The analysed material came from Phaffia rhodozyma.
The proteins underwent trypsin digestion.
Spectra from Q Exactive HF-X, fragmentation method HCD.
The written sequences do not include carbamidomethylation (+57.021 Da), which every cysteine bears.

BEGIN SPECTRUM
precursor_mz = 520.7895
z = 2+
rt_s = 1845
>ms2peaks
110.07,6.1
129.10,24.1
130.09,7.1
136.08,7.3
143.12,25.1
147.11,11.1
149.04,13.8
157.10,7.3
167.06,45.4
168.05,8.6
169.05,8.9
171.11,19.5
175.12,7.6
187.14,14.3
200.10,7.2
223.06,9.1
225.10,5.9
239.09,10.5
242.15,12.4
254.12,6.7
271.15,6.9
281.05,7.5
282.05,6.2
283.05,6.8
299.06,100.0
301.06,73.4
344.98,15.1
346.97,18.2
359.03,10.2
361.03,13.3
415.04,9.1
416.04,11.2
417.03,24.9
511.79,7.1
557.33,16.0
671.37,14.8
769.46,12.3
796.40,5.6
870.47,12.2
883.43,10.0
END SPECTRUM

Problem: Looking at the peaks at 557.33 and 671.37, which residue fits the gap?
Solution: For a gap of 114.04, the match is asparagine (N), with residue mass 114.04.

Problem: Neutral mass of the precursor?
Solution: Subtract 1.00728 from the m/z and multiply the result by 2: 1039.564 Da.

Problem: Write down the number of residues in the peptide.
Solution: The peptide has 10 residues.

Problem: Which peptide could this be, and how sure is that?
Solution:
1. GLAQNPELAK: high

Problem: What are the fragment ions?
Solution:
  129.10 y1-H2O+
  130.09 y1-NH3+
  143.12 a2+
  147.11 y1+
  171.11 b2+
  242.15 b3+
  557.33 y5+
  671.37 y6+
  870.47 y8+

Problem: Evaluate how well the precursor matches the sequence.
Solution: Expected m/z 520.7904; deviation -1.7 ppm.

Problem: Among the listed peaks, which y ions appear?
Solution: y1, y5, y6 and y8.

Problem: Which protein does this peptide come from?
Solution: Ran GTPase-activating protein (A0A0F7SKB3), residues 211 to 220.

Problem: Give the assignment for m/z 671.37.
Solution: The peak at m/z 671.37 is y6+: the last 6 residues (NPELAK), charge 1+.